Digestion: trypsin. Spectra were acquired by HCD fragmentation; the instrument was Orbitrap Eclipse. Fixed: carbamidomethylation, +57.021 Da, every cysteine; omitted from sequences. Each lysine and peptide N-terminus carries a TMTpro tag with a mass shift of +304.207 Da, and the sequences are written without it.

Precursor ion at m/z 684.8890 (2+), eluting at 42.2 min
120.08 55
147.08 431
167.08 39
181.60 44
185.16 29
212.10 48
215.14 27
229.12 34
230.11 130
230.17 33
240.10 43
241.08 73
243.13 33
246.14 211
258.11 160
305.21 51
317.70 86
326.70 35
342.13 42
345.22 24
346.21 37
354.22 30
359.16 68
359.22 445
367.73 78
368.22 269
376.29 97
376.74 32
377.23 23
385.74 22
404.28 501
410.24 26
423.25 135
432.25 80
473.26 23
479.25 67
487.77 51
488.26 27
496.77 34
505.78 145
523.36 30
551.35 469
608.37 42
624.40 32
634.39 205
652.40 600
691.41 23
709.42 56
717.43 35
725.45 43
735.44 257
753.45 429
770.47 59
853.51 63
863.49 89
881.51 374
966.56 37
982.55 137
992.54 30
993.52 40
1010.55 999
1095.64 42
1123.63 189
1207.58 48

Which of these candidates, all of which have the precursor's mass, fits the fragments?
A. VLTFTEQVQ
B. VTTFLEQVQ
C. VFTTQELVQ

C. How many b and y ions does each candidate match? 4 for A, 5 for B and 9 for C.

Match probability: 99%
Explained peaks: 120.08 is imm F | 147.08 is y1 | 212.10 is int(TQ-H2O) | 215.14 is int(EL-CO) | 229.12 is y2-NH3 | 230.11 is int(TQ) | 240.10 is int(QE-H2O) | 243.13 is int(EL) | 246.14 is y2 | 258.11 is int(QE) | 305.21 is cleaved tag | 359.16 is int(TQE) | 376.29 is a1 | 404.28 is b1 | 523.36 is a2 | 551.35 is b2 | 624.40 is a3 | 634.39 is b3-H2O | 652.40 is b3 | 725.45 is a4 | 735.44 is b4-H2O | 753.45 is b4 | 853.51 is a5 | 863.49 is b5-H2O | 881.51 is b5 | 982.55 is a6 | 992.54 is b6-H2O | 993.52 is b6-NH3 | 1010.55 is b6 | 1095.64 is a7 | 1123.63 is b7